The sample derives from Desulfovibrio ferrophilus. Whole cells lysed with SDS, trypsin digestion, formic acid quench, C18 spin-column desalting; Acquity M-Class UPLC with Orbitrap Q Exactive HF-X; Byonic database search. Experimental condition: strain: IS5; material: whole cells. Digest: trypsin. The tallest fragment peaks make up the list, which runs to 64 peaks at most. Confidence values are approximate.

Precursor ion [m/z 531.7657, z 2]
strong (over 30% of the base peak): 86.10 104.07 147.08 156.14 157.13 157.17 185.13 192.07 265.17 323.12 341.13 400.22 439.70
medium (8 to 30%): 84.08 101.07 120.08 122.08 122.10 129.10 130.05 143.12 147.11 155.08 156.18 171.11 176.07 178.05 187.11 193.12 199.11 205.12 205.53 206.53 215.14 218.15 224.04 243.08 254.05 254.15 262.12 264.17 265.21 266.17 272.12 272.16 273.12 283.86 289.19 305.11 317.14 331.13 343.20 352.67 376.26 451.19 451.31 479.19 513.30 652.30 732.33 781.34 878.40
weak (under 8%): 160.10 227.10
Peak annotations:
147.08,y1 +Q
400.22,y4 +PGV
652.30,y6 +DH
781.34,y7 +E
878.40,y8 +P
439.70,y8++
185.13,b2 +IA
130.05,y1-NH3
157.13,a2
254.15,internal-PGV
479.19,internal-PEDH
86.10,Imm-L/I
101.07,Imm-Q
Suggested sequence: IAPEDHPGVQ
Certainty: almost certain
Calculated mass: 1061.5142 Da | Precursor error: +2.5 ppm | Bond coverage: 5 of 9 | Protein's organism: Desulfovibrio ferrophilus | Neutral mass: 1061.517 Da | Termini: one end was not made by the enzyme